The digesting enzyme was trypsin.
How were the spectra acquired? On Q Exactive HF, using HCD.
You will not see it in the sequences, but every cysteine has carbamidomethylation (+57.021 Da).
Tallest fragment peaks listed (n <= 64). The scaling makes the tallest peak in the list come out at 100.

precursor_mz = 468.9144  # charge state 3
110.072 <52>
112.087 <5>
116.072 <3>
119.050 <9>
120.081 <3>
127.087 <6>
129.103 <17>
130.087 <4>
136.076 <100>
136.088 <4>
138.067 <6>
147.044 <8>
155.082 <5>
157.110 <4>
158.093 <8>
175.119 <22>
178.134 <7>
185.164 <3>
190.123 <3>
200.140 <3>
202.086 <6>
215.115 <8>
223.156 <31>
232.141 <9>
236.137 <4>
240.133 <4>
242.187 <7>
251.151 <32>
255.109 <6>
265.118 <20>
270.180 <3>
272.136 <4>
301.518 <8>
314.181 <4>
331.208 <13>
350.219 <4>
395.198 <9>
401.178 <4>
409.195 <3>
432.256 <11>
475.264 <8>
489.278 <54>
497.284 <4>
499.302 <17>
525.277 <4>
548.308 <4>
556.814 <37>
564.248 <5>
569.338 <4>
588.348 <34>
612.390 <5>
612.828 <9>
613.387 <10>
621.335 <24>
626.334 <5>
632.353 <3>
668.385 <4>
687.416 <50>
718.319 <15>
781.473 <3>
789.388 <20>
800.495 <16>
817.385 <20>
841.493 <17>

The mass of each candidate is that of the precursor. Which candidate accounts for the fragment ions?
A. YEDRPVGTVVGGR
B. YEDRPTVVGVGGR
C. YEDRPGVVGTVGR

Choice C, YEDRPGVVGTVGR. The b and y ions that match come to 10 for A, 7 for B and 15 for C.

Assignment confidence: 99%
Assignments: 112.087 = immonium R-17 | 127.087 = int(PG-28) | 136.076 = immonium Y | 155.082 = int(PG) | 157.110 = y1-18 | 158.093 = y1-17 | 175.119 = y1 | 215.115 = y2-17 | 232.141 = y2 | 236.137 = y5-18^2 | 265.118 = a2 | 272.136 = int(DR) | 314.181 = y3-17 | 331.208 = y3 | 401.178 = int(EDR) | 409.195 = b7^2 | 432.256 = y4 | 489.278 = y5 | 499.302 = y10^2 | 556.814 = y11^2 | 564.248 = b4 | 588.348 = y6 | 621.335 = y12^2 | 687.416 = y7 | 718.319 = b6 | 789.388 = a7 | 817.385 = b7 | 841.493 = y9